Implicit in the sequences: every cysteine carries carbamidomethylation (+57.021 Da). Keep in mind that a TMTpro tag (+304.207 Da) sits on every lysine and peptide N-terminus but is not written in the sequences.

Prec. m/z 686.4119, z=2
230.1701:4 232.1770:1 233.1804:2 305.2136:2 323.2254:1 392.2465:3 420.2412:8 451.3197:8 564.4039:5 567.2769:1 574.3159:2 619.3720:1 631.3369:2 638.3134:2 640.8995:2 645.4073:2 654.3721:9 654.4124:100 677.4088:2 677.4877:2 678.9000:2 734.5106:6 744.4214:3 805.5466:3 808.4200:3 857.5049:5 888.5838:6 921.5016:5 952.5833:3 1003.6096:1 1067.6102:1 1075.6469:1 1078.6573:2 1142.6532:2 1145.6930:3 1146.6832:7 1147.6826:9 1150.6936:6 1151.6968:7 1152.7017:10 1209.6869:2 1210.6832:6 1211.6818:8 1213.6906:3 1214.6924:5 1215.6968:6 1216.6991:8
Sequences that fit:
  DM[Oxidation]AGLLK, probability 99%
Calculated monoisotopic mass: 1370.8089 Da; Mass error: +0.3 ppm; Matched intensity: 60%; Bonds covered: 6 of 6
Fragment annotation: intact tag 305.21, a(1)+ 392.25, b(1)+ 420.24, y(1)+ 451.32, y(2)+ 564.40, b(2)+ 567.28, b(3)-CH4SO+ 574.32, b(4)-CH4SO+ 631.34, b(3)+ 638.31, precursor-CH4SO++ 654.41, precursor-H2O++ 677.41, y(3)+ 677.49, y(4)+ 734.51, b(5)-CH4SO+ 744.42, y(5)+ 805.55, b(5)+ 808.42, b(6)-CH4SO+ 857.50, y(6)-CH4SO+ 888.58, b(6)+ 921.50, y(6)+ 952.58

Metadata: This one is from Mus musculus. Streptavidin bead enrichment of biotinylated proteins, on-bead trypsin digestion, TMTpro labelling, pooling, high-pH reversed-phase fractionation (6 or 12 fractions); nanoLC on Accucore C18 with FAIMS on Orbitrap Exploris 480 or Ascend, HCD MS2. Experimental condition: extract: streptavidin-enriched biotinylated proteins; fraction: fraction 11. Proteolysis was carried out with trypsin. Precursor fragmentation: HCD.